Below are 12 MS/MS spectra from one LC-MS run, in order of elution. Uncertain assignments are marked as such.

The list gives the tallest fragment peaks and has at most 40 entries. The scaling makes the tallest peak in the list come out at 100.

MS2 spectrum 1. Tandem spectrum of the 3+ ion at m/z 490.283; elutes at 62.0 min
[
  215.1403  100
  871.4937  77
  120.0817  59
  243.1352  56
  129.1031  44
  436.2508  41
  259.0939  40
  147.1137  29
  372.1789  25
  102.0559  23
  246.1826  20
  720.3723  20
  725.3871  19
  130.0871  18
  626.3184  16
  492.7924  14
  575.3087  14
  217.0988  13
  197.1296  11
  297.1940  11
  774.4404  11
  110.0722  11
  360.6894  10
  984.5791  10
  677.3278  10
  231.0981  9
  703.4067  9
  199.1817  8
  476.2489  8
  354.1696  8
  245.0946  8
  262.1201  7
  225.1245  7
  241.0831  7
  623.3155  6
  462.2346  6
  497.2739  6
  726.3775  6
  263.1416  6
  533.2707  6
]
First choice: LEEILPAKAEEVK - 0.99
Peak annotations: 102.0559 -> imm. E, 129.1031 -> y(1)-18, 130.0871 -> y(1)-17, 147.1137 -> y(1), 215.1403 -> a(2), 225.1245 -> b(2)-18, 231.0981 -> internal EE-28, 241.0831 -> internal EE-18, 243.1352 -> b(2), 246.1826 -> y(2), 259.0939 -> internal EE, 297.1940 -> internal PAK, 354.1696 -> b(3)-18, 372.1789 -> b(3), 436.2508 -> y(8)^2, 492.7924 -> y(9)^2, 497.2739 -> internal PAKAE, 575.3087 -> y(5), 626.3184 -> internal PAKAEE, 703.4067 -> y(6), 774.4404 -> y(7), 871.4937 -> y(8), 984.5791 -> y(9)

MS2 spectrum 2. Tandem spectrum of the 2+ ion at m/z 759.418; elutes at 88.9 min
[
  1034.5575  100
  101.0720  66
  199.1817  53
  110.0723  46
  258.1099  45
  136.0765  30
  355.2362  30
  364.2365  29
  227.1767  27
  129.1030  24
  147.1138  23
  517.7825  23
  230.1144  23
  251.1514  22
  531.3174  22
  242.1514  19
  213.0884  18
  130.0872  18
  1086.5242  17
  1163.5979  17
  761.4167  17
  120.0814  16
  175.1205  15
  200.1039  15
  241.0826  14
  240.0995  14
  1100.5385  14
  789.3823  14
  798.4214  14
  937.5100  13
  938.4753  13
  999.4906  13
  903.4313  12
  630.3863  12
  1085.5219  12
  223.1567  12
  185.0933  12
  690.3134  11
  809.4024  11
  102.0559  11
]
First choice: LLQEPGSYVGEVVK - 0.99
Peak annotations: 101.0720 -> imm. Q, 102.0559 -> imm. E, 129.1030 -> y(1)-18, 130.0872 -> y(1)-17, 136.0765 -> imm. Y, 147.1138 -> y(1), 199.1817 -> a(2), 227.1767 -> b(2), 230.1144 -> internal QE-28, 240.0995 -> internal QE-18, 242.1514 -> internal LQ, 258.1099 -> internal QE, 355.2362 -> b(3), 517.7825 -> y(10)^2, 531.3174 -> y(5), 630.3863 -> y(6), 937.5100 -> y(9), 1034.5575 -> y(10), 1163.5979 -> y(11)

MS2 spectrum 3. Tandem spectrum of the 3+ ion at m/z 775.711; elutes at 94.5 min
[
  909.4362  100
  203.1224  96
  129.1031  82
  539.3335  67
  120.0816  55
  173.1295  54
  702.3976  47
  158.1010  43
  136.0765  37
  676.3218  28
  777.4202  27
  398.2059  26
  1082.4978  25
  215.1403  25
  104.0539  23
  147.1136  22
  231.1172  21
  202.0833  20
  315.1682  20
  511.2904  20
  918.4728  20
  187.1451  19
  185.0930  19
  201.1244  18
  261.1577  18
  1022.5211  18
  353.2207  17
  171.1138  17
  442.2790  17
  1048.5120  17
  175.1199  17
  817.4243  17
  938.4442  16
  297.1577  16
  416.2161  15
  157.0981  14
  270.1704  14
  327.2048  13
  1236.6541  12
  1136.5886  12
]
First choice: MVPTKPM(+15.99)C(+57.02)VEAFTDYPPLGR - 0.85
Peak annotations: 104.0539 -> imm. M, 120.0816 -> imm. F, 136.0765 -> imm. Y, 175.1199 -> y(1), 203.1224 -> a(2), 231.1172 -> b(2), 270.1704 -> y(5)^2, 327.2048 -> internal PTK, 442.2790 -> y(4), 539.3335 -> y(5), 702.3976 -> y(6), 817.4243 -> y(7), 918.4728 -> y(8), 1048.5120 -> y(9)-17, 1136.5886 -> y(10)
Further peaks fit a co-eluting peptide: NSITLIPSENFTSK, charge 2, m/z 775.91; its peaks: 147.1136 -> y(1), 202.0833 -> b(2), 315.1682 -> b(3), 416.2161 -> b(4), 909.4362 -> y(8), 1022.5211 -> y(9), 1236.6541 -> y(11)

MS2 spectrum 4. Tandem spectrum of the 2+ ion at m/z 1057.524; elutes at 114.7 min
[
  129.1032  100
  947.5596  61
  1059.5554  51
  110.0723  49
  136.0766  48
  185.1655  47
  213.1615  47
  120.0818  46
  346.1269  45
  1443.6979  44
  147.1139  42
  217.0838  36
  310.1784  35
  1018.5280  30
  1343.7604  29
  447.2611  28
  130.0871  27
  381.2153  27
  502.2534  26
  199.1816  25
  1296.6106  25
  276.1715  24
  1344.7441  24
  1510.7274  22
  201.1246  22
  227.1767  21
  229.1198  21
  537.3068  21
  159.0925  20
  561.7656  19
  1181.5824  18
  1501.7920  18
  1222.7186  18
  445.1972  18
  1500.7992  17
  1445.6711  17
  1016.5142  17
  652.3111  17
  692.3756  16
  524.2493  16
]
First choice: LLSEEVFDYSQDQLTQAK - 0.90
Peak annotations: 120.0818 -> imm. F, 129.1032 -> y(1)-18, 130.0871 -> y(1)-17, 136.0766 -> imm. Y, 147.1139 -> y(1), 199.1816 -> a(2), 201.1246 -> y(2)-17, 227.1767 -> b(2), 346.1269 -> internal SEE, 445.1972 -> internal SEEV, 447.2611 -> y(4), 1018.5280 -> y(9), 1181.5824 -> y(10), 1296.6106 -> y(11), 1443.6979 -> y(12)

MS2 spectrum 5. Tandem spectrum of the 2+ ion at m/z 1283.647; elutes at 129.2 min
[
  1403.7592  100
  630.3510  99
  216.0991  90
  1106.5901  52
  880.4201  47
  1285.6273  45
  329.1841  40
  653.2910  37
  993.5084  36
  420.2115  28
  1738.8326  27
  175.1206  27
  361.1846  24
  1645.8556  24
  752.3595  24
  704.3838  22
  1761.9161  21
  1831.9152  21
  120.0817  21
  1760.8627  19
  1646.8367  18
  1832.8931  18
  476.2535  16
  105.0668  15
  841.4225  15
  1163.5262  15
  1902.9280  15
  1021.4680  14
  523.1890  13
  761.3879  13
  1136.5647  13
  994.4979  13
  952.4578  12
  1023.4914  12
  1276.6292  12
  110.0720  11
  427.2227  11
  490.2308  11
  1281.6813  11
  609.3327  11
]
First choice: SQIFSTAADNQPTVLIQVYEGER - 0.99
Peak annotations: 120.0817 -> imm. F, 175.1206 -> y(1), 216.0991 -> b(2), 329.1841 -> b(3), 361.1846 -> y(3), 476.2535 -> b(4), 490.2308 -> y(4), 653.2910 -> y(5), 752.3595 -> y(6), 880.4201 -> y(7), 993.5084 -> y(8), 1106.5901 -> y(9), 1163.5262 -> b(11), 1403.7592 -> y(12), 1645.8556 -> y(14), 1831.9152 -> y(16)

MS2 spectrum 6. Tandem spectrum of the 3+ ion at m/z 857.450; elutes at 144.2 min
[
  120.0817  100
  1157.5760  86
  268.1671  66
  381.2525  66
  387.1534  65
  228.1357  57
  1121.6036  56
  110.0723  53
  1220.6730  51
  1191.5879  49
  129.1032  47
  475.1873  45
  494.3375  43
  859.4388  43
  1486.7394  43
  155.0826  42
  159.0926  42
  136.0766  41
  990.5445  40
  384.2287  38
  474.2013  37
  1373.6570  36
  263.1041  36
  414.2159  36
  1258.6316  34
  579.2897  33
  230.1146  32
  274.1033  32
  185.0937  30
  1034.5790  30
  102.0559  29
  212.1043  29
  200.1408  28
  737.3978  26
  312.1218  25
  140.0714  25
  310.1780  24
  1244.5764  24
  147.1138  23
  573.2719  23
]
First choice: QTFDVPGLLIIDTPGHESFTNLR - 0.90
Peak annotations: 102.0559 -> imm. E, 110.0723 -> imm. H, 120.0817 -> imm. F, 212.1043 -> b(2)-18, 230.1146 -> b(2), 268.1671 -> internal PGL, 381.2525 -> internal PGLL, 474.2013 -> b(4)-18, 475.1873 -> b(4)-17, 494.3375 -> internal PGLLI, 573.2719 -> b(5)-18, 579.2897 -> y(10)^2, 737.3978 -> y(6), 990.5445 -> y(18)^2, 1157.5760 -> y(10), 1258.6316 -> y(11), 1373.6570 -> y(12), 1486.7394 -> y(13)

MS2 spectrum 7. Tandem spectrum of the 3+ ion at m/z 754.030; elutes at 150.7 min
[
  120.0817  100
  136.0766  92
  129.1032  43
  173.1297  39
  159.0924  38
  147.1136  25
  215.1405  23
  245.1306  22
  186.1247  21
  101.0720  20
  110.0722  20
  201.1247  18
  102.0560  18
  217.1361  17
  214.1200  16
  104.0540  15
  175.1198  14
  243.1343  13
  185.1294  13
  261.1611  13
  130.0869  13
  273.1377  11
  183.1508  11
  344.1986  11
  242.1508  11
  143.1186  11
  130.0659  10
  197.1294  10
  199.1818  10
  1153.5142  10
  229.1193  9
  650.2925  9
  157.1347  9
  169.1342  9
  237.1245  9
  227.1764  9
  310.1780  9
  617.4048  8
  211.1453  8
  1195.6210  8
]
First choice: TYPFTLDPFQDTAISC(+57.02)IDR - 0.60
Peak annotations: 101.0720 -> imm. Q, 120.0817 -> imm. F, 136.0766 -> imm. Y, 175.1198 -> y(1), 237.1245 -> a(2), 650.2925 -> y(5)

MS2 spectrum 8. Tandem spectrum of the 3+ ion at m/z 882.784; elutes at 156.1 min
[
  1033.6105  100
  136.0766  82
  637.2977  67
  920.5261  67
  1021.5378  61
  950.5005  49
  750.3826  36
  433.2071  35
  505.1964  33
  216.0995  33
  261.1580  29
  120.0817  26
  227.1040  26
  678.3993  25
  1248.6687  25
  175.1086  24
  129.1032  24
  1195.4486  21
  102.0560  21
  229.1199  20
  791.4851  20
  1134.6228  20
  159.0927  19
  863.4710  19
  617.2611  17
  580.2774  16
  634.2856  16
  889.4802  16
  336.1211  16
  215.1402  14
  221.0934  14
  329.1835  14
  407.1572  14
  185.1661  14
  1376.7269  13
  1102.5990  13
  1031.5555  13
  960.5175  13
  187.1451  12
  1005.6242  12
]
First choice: KGPAPLNLEIPEYDFTDDETLLVG - 0.60
Peak annotations: 102.0560 -> imm. E, 120.0817 -> imm. F, 136.0766 -> imm. Y, 175.1086 -> y(2), 505.1964 -> internal PEYD, 678.3993 -> b(7), 791.4851 -> b(8), 920.5261 -> b(9), 1033.6105 -> b(10)

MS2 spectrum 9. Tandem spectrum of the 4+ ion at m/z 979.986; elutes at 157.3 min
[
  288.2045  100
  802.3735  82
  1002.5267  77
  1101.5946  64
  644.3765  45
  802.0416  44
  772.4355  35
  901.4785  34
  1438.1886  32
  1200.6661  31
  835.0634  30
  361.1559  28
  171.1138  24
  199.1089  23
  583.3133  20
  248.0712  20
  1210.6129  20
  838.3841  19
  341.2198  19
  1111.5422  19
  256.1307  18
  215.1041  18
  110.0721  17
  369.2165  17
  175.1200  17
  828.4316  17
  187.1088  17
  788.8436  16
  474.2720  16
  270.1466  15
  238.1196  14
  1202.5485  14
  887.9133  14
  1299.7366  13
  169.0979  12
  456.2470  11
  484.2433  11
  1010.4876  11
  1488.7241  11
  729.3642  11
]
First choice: VDPTGLSC(+57.02)IVPMASHVDQTEHDLDVVVTEQGLADLR - 0.90
Peak annotations: 110.0721 -> imm. H, 171.1138 -> internal GL, 175.1200 -> y(1), 187.1088 -> a(2), 199.1089 -> internal PT, 215.1041 -> b(2), 238.1196 -> internal PTG-18, 248.0712 -> internal SC(+57.02), 256.1307 -> internal PTG, 288.2045 -> y(2), 361.1559 -> internal LSC(+57.02), 369.2165 -> internal PTGL, 456.2470 -> internal PTGLS, 474.2720 -> y(4), 583.3133 -> b(6), 644.3765 -> y(6), 772.4355 -> y(7), 835.0634 -> b(23)^3, 901.4785 -> y(8), 1002.5267 -> y(9), 1101.5946 -> y(10), 1200.6661 -> y(11), 1299.7366 -> y(12)

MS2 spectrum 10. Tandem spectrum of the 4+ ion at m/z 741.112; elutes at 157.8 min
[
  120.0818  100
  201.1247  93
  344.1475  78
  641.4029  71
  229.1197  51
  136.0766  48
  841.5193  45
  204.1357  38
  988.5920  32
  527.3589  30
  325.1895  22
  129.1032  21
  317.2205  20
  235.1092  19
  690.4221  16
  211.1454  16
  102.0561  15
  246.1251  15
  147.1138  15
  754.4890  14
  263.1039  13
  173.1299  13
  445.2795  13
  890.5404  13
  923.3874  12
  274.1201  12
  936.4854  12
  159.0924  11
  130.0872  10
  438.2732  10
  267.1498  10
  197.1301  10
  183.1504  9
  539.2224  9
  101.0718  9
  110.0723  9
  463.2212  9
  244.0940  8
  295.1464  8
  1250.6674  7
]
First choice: ENGHTPSEAFNETVEEATQSLYPLIGK - 0.90
Peak annotations: 101.0718 -> imm. Q, 102.0561 -> a(1), 110.0723 -> imm. H, 120.0818 -> imm. F, 129.1032 -> y(1)-18, 130.0872 -> y(1)-17, 136.0766 -> imm. Y, 147.1138 -> y(1), 204.1357 -> y(2), 244.0940 -> b(2), 317.2205 -> y(3), 527.3589 -> y(5), 539.2224 -> b(5), 690.4221 -> y(6), 890.5404 -> y(8), 923.3874 -> b(9)
Further peaks fit a co-eluting peptide: DLDFFSLPVQLGK, charge 2, m/z 739.90; its peaks: 229.1197 -> b(2), 344.1475 -> b(3), 445.2795 -> y(4), 641.4029 -> y(6), 754.4890 -> y(7), 841.5193 -> y(8), 988.5920 -> y(9)

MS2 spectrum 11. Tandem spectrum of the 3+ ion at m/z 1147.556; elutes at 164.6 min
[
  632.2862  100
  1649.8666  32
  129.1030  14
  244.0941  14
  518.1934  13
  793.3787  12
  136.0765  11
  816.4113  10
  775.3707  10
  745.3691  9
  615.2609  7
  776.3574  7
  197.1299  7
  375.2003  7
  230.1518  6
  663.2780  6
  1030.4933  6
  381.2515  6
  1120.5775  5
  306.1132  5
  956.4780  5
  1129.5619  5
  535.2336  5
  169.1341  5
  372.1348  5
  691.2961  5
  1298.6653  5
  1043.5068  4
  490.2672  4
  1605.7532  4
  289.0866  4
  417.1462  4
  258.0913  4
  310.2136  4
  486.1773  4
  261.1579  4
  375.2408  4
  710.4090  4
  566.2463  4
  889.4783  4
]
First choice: ESSYVNIPVIALTDMDSPSEYVDVAIPC(+57.02)NNK - 0.90
Peak annotations: 129.1030 -> y(1)-18, 136.0765 -> imm. Y, 169.1341 -> internal PV-28, 197.1299 -> internal PV, 258.0913 -> internal PC(+57.02), 261.1579 -> y(2), 310.2136 -> internal IPV, 372.1348 -> internal PC(+57.02)N, 375.2003 -> y(3), 381.2515 -> internal PVIA, 486.1773 -> internal PC(+57.02)NN, 490.2672 -> internal YVNI, 518.1934 -> y(4)-17, 535.2336 -> y(4), 566.2463 -> b(5), 615.2609 -> y(5)-17, 632.2862 -> y(5), 691.2961 -> internal PSEYVD, 745.3691 -> y(6), 775.3707 -> b(7)-18, 776.3574 -> b(7)-17, 793.3787 -> b(7), 816.4113 -> y(7), 1030.4933 -> y(9), 1129.5619 -> y(10), 1605.7532 -> y(14)

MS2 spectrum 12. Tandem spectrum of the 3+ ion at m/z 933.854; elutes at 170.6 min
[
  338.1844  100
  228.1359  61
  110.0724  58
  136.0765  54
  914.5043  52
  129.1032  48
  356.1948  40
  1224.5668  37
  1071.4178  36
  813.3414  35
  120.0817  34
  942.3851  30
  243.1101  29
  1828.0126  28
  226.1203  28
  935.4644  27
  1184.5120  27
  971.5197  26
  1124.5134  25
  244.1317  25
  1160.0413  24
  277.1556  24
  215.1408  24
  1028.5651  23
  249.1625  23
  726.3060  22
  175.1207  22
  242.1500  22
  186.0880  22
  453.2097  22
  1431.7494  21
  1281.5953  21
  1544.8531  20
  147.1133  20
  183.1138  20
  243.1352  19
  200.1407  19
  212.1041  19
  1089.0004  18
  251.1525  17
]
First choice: INAGLYILNPSVIDLIEMRPTSIEK - 0.90
Peak annotations: 129.1032 -> y(1)-18, 136.0765 -> imm. Y, 147.1133 -> y(1), 200.1407 -> a(2), 228.1359 -> b(2), 242.1500 -> internal AGL, 243.1101 -> internal NAG, 338.1844 -> b(4)-18, 356.1948 -> b(4), 914.5043 -> y(16)^2, 971.5197 -> y(17)^2, 1431.7494 -> y(12), 1544.8531 -> y(13), 1828.0126 -> y(16)

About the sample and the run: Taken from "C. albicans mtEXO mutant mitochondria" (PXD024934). Sampled organism(s): Candida albicans. The study examines how loss of the main mitochondrial RNA-degrading complex (mtEXO) changes the mitochondrial proteome of Candida albicans. Proteins from mitochondria isolated from mutant and control strains were compared by LC-MS/MS. Recorded for this sample: material: isolated mitochondria; extract: FASP trypsin digest. Enzymatic digestion was performed using trypsin. These are HCD spectra acquired on LTQ Orbitrap Elite.